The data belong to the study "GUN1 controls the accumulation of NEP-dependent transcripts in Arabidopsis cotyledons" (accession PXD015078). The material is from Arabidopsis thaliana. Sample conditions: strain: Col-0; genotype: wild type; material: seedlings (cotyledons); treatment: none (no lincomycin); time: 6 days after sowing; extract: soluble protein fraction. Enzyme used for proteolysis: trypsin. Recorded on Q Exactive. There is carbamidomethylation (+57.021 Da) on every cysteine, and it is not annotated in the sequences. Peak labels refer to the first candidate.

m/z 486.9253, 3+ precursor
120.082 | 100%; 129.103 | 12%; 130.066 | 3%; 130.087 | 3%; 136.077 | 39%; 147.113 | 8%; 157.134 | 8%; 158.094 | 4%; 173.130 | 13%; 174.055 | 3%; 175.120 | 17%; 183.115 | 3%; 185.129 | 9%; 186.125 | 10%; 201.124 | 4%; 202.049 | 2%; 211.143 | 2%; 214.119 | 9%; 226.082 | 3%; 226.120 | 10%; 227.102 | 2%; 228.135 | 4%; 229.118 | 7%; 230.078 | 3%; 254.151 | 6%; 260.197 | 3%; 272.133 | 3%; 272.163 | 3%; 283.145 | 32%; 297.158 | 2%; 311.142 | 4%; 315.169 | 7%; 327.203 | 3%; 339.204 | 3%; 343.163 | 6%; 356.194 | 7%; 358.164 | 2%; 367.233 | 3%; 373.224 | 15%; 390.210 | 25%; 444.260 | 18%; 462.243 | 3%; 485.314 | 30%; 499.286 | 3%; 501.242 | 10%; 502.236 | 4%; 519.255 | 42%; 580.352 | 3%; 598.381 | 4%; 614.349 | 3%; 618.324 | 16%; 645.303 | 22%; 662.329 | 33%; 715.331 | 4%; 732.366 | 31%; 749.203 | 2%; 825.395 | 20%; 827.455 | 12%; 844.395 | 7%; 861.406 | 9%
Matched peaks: 157.134 [a2], 158.094 [y1-NH3], 175.120 [y1], 185.129 [b2], 254.151 [b3-H2O], 272.133 [y2-NH3], 272.163 [b3], 297.158 [int. SIN-H2O], 315.169 [int. SIN], 327.203 [int. INV], 343.163 [int. NVE], 367.233 [b4-H2O], 390.210 [y3], 499.286 [b5], 501.242 [y4-H2O], 519.255 [y4], 580.352 [b6-H2O], 618.324 [y5], 715.331 [y6-NH3], 732.366 [y6], 844.395 [y7-NH3], 861.406 [y7]
Interpretation: LASINVENVETNR 0.99
Intensity explained: 33%
Backbone bonds with an ion: 9 of 12
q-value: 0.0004
Measured neutral mass: 1457.754 Da